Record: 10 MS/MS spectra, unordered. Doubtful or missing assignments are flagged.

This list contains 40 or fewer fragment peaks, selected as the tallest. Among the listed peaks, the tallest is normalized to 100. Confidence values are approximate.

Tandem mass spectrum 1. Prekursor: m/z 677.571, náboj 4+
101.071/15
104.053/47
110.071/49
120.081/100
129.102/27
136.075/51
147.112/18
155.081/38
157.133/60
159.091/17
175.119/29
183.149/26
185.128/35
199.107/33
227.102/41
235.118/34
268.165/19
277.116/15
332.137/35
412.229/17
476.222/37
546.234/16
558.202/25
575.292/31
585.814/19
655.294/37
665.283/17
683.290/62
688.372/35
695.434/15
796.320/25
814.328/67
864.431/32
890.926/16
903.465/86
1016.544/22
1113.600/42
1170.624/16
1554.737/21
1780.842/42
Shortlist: {"HPDWFMLPETDDIFVSHDIHQK": "fairly confident"}
Share of listed intensity explained: 58%
Precursor neutral mass: 2706.255 Da
Fragment ions: y1 = 147.112, y3 = 412.229, y7 = 864.431, y13 = 1554.737, y15 = 1780.842, y15 2+ = 890.926, b2 = 235.118, b5 = 683.290, b6 = 814.328, y1-H2O = 129.102, b3-H2O = 332.137, b5-H2O = 665.283, b6-H2O = 796.320, a5 = 655.294, int(PE-CO) = 199.107, int(PE) = 227.102, int(PDWF) = 546.234, int(PETDD) = 558.202, imm. Q = 101.071, imm. M = 104.053, imm. H = 110.071, imm. F = 120.081, imm. W = 159.091

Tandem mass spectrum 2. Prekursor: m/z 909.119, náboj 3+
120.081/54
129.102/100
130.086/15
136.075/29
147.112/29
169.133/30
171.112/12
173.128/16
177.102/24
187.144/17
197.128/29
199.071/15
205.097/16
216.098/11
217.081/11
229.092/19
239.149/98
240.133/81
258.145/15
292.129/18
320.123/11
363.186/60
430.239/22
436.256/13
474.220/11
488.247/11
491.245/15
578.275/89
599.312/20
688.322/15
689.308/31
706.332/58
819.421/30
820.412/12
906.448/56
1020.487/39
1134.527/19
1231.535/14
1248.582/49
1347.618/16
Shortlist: {"QKPVYQTLGFDTVNNNSIQSQSEK": "fairly confident"}
Share of listed intensity explained: 93%
Precursor neutral mass: 2724.335 Da
Fragment ions: y1 = 147.112, y3 = 363.186, y4 = 491.245, y5 = 578.275, y6 = 706.332, y7 = 819.421, y8 = 906.448, y9 = 1020.487, y10 = 1134.527, y11 = 1248.582, y1-H2O = 129.102, y1-NH3 = 130.086, y2-H2O = 258.145, y4-NH3 = 474.220, y6-H2O = 688.322, y6-NH3 = 689.308, y11-NH3 = 1231.535, b2-H2O = 239.149, b2-NH3 = 240.133, b2-H2O 2+ = 120.081, b4-NH3 = 436.256, b5-NH3 = 599.312, int(PV-CO) = 169.133, int(LG) = 171.112, int(GF-CO) = 177.102, int(PV) = 197.128, int(DT-H2O) = 199.071, int(GF) = 205.097, int(QS) = 216.098, int(DT) = 217.081, int(NN) = 229.092, int(YQ) = 292.129, int(GFD) = 320.123, int(PVYQ) = 488.247, imm. Y = 136.075

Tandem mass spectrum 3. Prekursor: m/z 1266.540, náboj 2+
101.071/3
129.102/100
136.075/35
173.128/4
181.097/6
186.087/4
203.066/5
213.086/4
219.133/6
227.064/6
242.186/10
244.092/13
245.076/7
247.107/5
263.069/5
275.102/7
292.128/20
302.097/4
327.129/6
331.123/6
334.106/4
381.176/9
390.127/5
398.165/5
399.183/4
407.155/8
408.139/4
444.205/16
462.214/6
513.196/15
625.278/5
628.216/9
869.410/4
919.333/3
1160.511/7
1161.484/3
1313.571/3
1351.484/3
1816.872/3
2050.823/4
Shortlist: {"IKPDNADDYQGLM[Oxidation]DADEYQDSI": "fairly confident"}
Share of listed intensity explained: 38%
Precursor neutral mass: 2531.065 Da
Fragment ions: y2 = 219.133, y4 = 462.214, y5 = 625.278, b2 = 242.186, b8 = 869.410, b10 = 1160.511, y4-H2O = 444.205, int(ADD) = 302.097, int(PDN) = 327.129, int(QDS) = 331.123, int(M[Oxidation]DA) = 334.106, int(DEY-H2O) = 390.127, int(PDNA) = 398.165, int(DYQ) = 407.155, int(DEY) = 408.139, int(PDNADD) = 628.216, imm. Q = 101.071, imm. Y = 136.075

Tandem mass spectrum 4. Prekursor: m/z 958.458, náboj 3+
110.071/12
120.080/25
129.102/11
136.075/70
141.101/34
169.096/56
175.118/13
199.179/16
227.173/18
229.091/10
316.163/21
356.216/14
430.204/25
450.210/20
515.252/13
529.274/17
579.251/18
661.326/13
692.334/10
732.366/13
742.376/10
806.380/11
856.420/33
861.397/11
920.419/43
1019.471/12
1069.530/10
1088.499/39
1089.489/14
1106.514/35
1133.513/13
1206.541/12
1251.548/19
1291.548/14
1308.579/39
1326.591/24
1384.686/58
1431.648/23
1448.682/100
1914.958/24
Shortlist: {"QLLDHAAENNYGVPAFNVNNLEQM[Oxidation]R": "fairly confident"}
Share of listed intensity explained: 90%
Precursor neutral mass: 2872.352 Da
Fragment ions: y1 = 175.118, y3 = 450.210, y4 = 579.251, y5 = 692.334, y6 = 806.380, y7 = 920.419, y12 = 1448.682, b10 = 1106.514, b12 = 1326.591, y4-CH4SO = 515.252, y6-CH4SO = 742.376, y7-CH4SO = 856.420, y9-CH4SO = 1069.530, y12-CH4SO = 1384.686, y12-NH3 = 1431.648, y22-NH3 2+ = 1251.548, b6-NH3 = 661.326, b7-NH3 = 732.366, b8-NH3 = 861.397, b10-H2O = 1088.499, b10-NH3 = 1089.489, b12-H2O = 1308.579, int(PA-CO) = 141.101, int(PA) = 169.096, int(LL-CO) = 199.179, int(LL) = 227.173, int(NN) = 229.091, int(PAF) = 316.163, int(PAFN) = 430.204, int(PAFNV) = 529.274, imm. H = 110.071, imm. F = 120.080, imm. Y = 136.075

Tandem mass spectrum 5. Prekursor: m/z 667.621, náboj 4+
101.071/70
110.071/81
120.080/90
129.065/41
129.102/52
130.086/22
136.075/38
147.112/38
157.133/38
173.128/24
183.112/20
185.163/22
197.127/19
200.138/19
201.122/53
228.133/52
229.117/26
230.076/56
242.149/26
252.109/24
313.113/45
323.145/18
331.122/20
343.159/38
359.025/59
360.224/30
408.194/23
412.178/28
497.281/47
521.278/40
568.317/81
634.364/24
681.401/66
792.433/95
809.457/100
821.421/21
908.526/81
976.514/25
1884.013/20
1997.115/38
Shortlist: {"GALNDTVIGNHVIIDNLVQIAHNVK": "tentative", "GAINDTVIGNHVIIDNLVQIAHNVK": "tentative"}
Leucine and isoleucine cannot be told apart here.
Precursor neutral mass: 2666.455 Da
Fragment ions (first sequence): y1 = 147.112, y3 = 360.224, y4 = 497.281, y5 = 568.317, y6 = 681.401, y7 = 809.457, y8 = 908.526, y18 = 1997.115, b2 = 129.065, b3 = 242.149, y1-H2O = 129.102, y1-NH3 = 130.086, y7-NH3 = 792.433, a2 = 101.071, int(TV-CO) = 173.128, int(TV-H2O) = 183.112, int(LN-CO) = 200.138, int(TV) = 201.122, int(LN) = 228.133, int(ID) = 229.117, int(ND) = 230.076, int(NH) = 252.109, int(NDT-H2O) = 313.113, int(AHN) = 323.145, int(NDT) = 331.122, int(LND) = 343.159, int(GNHV) = 408.194, imm. H = 110.071

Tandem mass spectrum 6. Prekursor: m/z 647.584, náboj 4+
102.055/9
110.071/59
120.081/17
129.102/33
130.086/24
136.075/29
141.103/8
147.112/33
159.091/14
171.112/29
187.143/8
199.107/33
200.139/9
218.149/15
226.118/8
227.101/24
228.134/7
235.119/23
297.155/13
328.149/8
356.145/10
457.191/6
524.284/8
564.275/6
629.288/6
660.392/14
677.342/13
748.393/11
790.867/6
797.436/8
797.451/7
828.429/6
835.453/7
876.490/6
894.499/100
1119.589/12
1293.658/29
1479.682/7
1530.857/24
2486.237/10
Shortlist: {"TPEEYSVNHPAGAINIPHSELLAK": "fairly confident"}
Share of listed intensity explained: 79%
Precursor neutral mass: 2586.307 Da
Fragment ions: y1 = 147.112, y2 = 218.149, y6 = 660.392, y7 = 797.451, y8 = 894.499, y15 = 1530.857, y23 = 2486.237, b2 = 199.107, b3 = 328.149, b4 = 457.191, b15 2+ = 790.867, y1-H2O = 129.102, y1-NH3 = 130.086, y2-H2O = 200.139, y8-H2O = 876.490, a2 = 171.112, int(PAG) = 226.118, int(PE) = 227.101, int(IN) = 228.134, int(HP) = 235.119, int(PAGA) = 297.155, int(PEE) = 356.145, int(PAGAIN) = 524.284, int(PHSEL) = 564.275, imm. E = 102.055, imm. H = 110.071, imm. Y = 136.075

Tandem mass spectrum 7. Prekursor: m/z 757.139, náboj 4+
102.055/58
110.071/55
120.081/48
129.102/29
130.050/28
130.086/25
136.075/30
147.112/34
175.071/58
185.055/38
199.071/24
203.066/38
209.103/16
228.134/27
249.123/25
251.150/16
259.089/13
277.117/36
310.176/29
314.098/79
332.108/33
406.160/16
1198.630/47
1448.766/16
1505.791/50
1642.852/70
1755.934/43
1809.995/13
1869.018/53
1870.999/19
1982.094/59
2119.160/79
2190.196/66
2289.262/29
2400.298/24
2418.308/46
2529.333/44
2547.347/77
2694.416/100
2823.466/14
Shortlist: {"DSEFEEVAHLLIHGHLPNRHELAAYK": "confident"}
Share of listed intensity explained: 92%
Precursor neutral mass: 3024.527 Da
Fragment ions: y1 = 147.112, y2 = 310.176, y10 = 1198.630, y12 = 1448.766, y13 = 1505.791, y14 = 1642.852, y15 = 1755.934, y16 = 1869.018, y17 = 1982.094, y18 = 2119.160, y19 = 2190.196, y20 = 2289.262, y21 = 2418.308, y22 = 2547.347, y23 = 2694.416, y24 = 2823.466, b2 = 203.066, b3 = 332.108, y1-H2O = 129.102, y1-NH3 = 130.086, y21-H2O = 2400.298, y22-H2O = 2529.333, b2-H2O = 185.055, b3-H2O = 314.098, a2 = 175.071, int(AH) = 209.103, int(EF-CO) = 249.123, int(HL) = 251.150, int(EF) = 277.117, int(EFE) = 406.160, imm. E = 102.055, imm. H = 110.071, imm. F = 120.081, imm. Y = 136.075

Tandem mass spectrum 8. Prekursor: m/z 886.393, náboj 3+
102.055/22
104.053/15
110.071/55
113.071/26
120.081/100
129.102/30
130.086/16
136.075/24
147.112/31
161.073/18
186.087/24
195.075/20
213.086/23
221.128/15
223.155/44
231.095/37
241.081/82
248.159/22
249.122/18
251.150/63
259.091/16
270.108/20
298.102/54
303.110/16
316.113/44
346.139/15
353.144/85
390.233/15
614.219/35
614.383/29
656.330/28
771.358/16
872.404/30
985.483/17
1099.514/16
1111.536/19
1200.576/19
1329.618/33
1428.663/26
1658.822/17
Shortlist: {"EEGMNASDFTFVETNLTDHEAATK": "fairly confident"}
Share of listed intensity explained: 64%
Precursor neutral mass: 2656.157 Da
Fragment ions: y1 = 147.112, y2 = 248.159, y4 = 390.233, y6 = 656.330, y7 = 771.358, y8 = 872.404, y9 = 985.483, y11 = 1200.576, y12 = 1329.618, b2 = 259.091, b3 = 316.113, y1-H2O = 129.102, y1-NH3 = 130.086, b2-H2O = 241.081, b3-H2O = 298.102, b6-H2O = 614.219, a1 = 102.055, a2 = 231.095, int(NA) = 186.087, int(FT-CO) = 221.128, int(FT) = 249.122, int(GMN) = 303.110, imm. M = 104.053, imm. H = 110.071, imm. F = 120.081

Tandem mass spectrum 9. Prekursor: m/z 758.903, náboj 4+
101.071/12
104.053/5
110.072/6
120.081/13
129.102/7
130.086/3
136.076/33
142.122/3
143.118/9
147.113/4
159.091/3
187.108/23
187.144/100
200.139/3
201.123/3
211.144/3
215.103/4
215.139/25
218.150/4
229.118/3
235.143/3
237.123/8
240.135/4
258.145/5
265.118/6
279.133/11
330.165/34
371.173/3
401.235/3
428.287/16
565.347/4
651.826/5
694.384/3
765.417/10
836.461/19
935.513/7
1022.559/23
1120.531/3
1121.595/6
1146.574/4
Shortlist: {"TLDVFTTRPDTLMGVTYVSVAAEHPLAK": "fairly confident"}
Share of listed intensity explained: 86%
Precursor neutral mass: 3031.583 Da
Fragment ions: y1 = 147.113, y2 = 218.150, y4 = 428.287, y5 = 565.347, y6 = 694.384, y7 = 765.417, y8 = 836.461, y9 = 935.513, y10 = 1022.559, b2 = 215.139, b3 = 330.165, b10 = 1146.574, y1-H2O = 129.102, y1-NH3 = 130.086, y2-H2O = 200.139, y2-NH3 = 201.123, a2 = 187.144, int(VS) = 187.108, int(PL) = 211.144, int(DV) = 215.103, int(LD) = 229.118, int(TY-CO) = 237.123, int(GVT-H2O) = 240.135, int(GVT) = 258.145, int(TY) = 265.118, imm. M = 104.053, imm. H = 110.072, imm. F = 120.081, imm. Y = 136.076

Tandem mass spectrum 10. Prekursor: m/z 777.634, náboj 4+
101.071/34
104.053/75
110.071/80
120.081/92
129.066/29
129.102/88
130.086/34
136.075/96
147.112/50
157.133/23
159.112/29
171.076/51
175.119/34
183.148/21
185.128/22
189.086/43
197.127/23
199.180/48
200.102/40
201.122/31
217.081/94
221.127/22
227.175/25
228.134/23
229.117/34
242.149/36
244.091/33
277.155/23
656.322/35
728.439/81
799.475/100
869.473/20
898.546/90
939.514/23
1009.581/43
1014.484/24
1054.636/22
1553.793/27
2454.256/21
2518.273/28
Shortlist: {"TDMNQTDIEQTIRDQIAQHSVLLYM[Oxidation]K": "tentative"}
Precursor neutral mass: 3106.507 Da
Fragment ions: y1 = 147.112, y7 = 869.473, y21 = 2518.273, b2 = 217.081, y1-H2O = 129.102, y1-NH3 = 130.086, a2 = 189.086, imm. Q = 101.071, imm. M = 104.053, imm. H = 110.071, imm. Y = 136.075

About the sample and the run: Cleaved with trypsin. Spectra were acquired on Q Exactive. The software merged each recognised isotope cluster into one peak at charge 1.